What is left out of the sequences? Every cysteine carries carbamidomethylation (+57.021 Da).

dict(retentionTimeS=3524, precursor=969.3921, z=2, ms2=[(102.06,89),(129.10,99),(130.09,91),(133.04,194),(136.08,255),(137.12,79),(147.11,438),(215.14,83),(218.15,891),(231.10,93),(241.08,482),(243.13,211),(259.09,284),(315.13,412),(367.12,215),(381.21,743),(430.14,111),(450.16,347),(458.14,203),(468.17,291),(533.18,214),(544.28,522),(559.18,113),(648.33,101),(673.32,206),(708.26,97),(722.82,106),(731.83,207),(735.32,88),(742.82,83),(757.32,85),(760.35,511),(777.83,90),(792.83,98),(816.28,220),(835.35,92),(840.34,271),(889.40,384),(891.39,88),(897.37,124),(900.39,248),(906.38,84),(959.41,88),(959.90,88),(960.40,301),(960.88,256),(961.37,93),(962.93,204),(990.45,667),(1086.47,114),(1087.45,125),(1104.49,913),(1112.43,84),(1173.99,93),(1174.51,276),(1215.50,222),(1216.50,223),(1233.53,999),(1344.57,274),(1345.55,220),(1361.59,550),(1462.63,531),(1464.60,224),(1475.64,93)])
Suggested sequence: EEGCTQENTESEYYAK
ID confidence: 99%
Could also be: none close
Modified residues: only the fixed ones | Calculated monoisotopic mass: 1936.7633 Da | Intensity explained: 71% | Cleavages seen: 13 of 15 | From protein: Transforming growth factor beta-3 proprotein (TGFB3, P10600) | Protein positions: 88-103 | Neutral mass: 1936.770 Da | Order not shown by the fragments: G3-C4
Ions assigned: [(1233.53, "y10"), (1104.49, "y9"), (218.15, "y2"), (381.21, "y3"), (990.45, "y8"), (1361.59, "y11"), (1462.63, "y12"), (544.28, "y4"), (760.35, "y6"), (241.08, "b2-H2O"), (147.11, "y1"), (889.40, "y7"), (960.40, "parent-H2O^2"), (259.09, "b2"), (1344.57, "y11-NH3"), (840.34, "y14^2"), (960.88, "parent-NH3^2"), (136.08, "Imm-Y"), (1216.50, "y10-NH3"), (1215.50, "y10-H2O"), (816.28, "b7-H2O"), (731.83, "y12^2"), (673.32, "y5"), (458.14, "b4-H2O"), (133.04, "Imm-C(cam)"), (1087.45, "y9-NH3"), (1086.47, "y9-H2O"), (559.18, "b5-H2O"), (722.82, "y12-H2O^2"), (129.10, "y1-H2O"), (231.10, "a2"), (130.09, "y1-NH3"), (102.06, "a1")]

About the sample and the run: The sample was sourced from Homo sapiens. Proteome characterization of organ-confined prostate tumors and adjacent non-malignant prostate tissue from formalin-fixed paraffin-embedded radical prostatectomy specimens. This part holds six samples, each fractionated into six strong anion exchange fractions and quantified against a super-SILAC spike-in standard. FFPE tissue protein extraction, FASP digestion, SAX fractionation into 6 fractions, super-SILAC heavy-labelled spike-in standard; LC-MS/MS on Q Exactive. Peptides were produced with trypsin as the protease. Peptides were fragmented with HCD.